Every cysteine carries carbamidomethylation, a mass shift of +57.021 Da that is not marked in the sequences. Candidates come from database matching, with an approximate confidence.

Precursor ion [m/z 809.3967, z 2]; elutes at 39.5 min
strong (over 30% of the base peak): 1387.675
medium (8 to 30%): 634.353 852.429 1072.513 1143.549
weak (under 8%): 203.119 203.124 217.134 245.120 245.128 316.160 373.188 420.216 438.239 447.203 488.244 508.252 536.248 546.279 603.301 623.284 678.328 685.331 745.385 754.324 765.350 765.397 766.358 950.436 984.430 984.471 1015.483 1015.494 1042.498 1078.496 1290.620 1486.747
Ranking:
#1 MVPFAGYSMPVQYK (confident)
Modifications: none | Precursor error: +3.5 ppm | Explained intensity: 85% | Bond coverage: 10 of 13 | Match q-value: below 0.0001 | Species: Caulobacter vibrioides | Neutral mass: 1616.779 Da | Residues whose order the peaks leave open: P10-V11, Q12-K14
Fragment annotation: 438.239 is y3, 634.353 is y5, 765.397 is y6, 852.429 is y7, 1015.494 is y8, 508.252 is y8^2, 1072.513 is y9, 1143.549 is y10, 1290.620 is y11, 1387.675 is y12, 1486.747 is y13, 546.279 is b5, 603.301 is b6, 766.358 is b7, 984.430 is b9, 685.331 is y12-18^2, 203.119 is a2, 217.134 is int(PF-28), 245.128 is int(PF), 373.188 is int(PFAG), 536.248 is int(PFAGY), 623.284 is int(PFAGYS)

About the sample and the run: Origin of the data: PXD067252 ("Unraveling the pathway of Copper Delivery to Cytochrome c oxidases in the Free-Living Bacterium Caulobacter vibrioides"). Sample organism: Caulobacter vibrioides NA1000. The sample: strain: NA1000; material: whole cells. Protease for the digest: trypsin. MS/MS acquired on timsTOF Pro.